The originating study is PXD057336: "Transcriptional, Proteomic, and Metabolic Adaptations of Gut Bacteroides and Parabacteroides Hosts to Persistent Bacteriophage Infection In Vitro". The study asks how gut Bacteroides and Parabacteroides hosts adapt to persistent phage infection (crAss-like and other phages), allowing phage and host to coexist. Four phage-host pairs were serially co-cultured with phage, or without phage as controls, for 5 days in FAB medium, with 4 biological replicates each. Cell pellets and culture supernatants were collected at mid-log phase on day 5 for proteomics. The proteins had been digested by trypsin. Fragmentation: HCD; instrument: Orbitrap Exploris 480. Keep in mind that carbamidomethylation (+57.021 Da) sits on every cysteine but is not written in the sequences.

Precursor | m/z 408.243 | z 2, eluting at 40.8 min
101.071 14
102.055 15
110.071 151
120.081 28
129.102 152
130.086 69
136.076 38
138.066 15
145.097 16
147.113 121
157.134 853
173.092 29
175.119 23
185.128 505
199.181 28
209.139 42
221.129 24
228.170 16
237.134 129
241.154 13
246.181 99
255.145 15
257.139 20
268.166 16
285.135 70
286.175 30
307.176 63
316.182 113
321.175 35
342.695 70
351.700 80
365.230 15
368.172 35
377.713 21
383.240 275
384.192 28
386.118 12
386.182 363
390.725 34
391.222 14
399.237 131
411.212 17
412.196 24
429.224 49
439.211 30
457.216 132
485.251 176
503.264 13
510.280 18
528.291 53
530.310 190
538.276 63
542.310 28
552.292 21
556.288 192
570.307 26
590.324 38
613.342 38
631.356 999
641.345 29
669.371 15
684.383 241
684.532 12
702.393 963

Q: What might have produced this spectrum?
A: LATFHVK (99%)

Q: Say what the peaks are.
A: 110.071 immonium H | 120.081 immonium F | 129.102 y1-H2O | 130.086 y1-NH3 | 145.097 internal AT-CO | 147.113 y1 | 157.134 a2 | 173.092 internal AT | 185.128 b2 | 209.139 internal HV-CO | 228.170 y2-H2O | 237.134 internal HV | 246.181 y2 | 257.139 internal FH-CO | 268.166 b3-H2O | 285.135 internal FH | 286.175 b3 | 307.176 y5-H2O++ | 316.182 y5++ | 342.695 y6-H2O++ | 351.700 y6++ | 365.230 y3-H2O | 368.172 internal TFH-H2O | 383.240 y3 | 386.182 internal TFH | 399.237 precursor-H2O++ | 485.251 internal TFHV | 530.310 y4 | 542.310 a5 | 552.292 b5-H2O | 570.307 b5 | 613.342 y5-H2O | 631.356 y5 | 669.371 b6 | 684.383 y6-H2O | 702.393 y6

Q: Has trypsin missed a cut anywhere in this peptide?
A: None were missed.